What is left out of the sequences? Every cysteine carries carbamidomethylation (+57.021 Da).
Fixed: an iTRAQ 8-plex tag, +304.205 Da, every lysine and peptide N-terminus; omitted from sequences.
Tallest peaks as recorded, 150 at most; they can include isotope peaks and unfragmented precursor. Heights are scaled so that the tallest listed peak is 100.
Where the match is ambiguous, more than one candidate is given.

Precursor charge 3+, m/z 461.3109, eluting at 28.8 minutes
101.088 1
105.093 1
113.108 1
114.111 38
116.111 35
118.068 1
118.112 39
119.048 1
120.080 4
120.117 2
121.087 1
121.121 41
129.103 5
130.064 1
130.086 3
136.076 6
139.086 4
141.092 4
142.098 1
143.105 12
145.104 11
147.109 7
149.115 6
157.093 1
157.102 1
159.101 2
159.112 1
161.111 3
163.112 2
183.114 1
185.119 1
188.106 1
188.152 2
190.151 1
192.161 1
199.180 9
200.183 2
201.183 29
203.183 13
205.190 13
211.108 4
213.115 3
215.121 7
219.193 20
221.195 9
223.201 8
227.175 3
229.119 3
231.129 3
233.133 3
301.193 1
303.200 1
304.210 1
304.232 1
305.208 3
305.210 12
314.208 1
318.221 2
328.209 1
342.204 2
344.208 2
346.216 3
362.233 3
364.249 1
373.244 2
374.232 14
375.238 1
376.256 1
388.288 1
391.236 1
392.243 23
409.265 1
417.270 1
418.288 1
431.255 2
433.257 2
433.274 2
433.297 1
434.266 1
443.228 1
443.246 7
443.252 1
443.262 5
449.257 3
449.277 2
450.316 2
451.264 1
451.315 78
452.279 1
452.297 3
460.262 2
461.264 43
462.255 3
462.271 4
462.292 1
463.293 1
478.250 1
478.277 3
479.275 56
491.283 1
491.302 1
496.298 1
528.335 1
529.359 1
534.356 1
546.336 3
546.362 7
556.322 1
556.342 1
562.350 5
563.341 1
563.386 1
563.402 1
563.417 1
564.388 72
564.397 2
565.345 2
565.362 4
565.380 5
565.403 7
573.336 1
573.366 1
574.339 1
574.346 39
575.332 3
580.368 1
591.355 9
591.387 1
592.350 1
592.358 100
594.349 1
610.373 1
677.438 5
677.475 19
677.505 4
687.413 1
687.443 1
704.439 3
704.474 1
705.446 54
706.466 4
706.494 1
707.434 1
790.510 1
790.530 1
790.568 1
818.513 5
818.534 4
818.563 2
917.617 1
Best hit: SSILIIK
ID confidence: good, 90%
Close rivals: none close
Monoisotopic mass: 1380.9166 Da; Matched intensity: 53%; Bond coverage: 6 of 6; Measured neutral mass: 1380.911 Da
Peak annotations: 113.108 is reporter, 114.111 is reporter, 116.111 is reporter, 118.112 is reporter, 120.117 is reporter, 121.121 is reporter, 199.180 is int IL-CO, 200.183 is int IL-CO M+1, 227.175 is int IL, 305.210 is intact tag, 314.208 is int SIL, 364.249 is a1, 392.243 is b1, 451.315 is y1, 479.275 is b2, 564.397 is y2, 574.346 is b3-H2O, 592.358 is b3, 677.475 is y3, 687.443 is b4-H2O, 705.446 is b4, 790.530 is a5, 790.568 is y4, 818.534 is b5

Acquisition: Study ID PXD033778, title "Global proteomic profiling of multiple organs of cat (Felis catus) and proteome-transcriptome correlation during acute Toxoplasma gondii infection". The sample was sourced from Felis catus. Protease for the digest: trypsin. Mass spectrometer: TripleTOF 5600.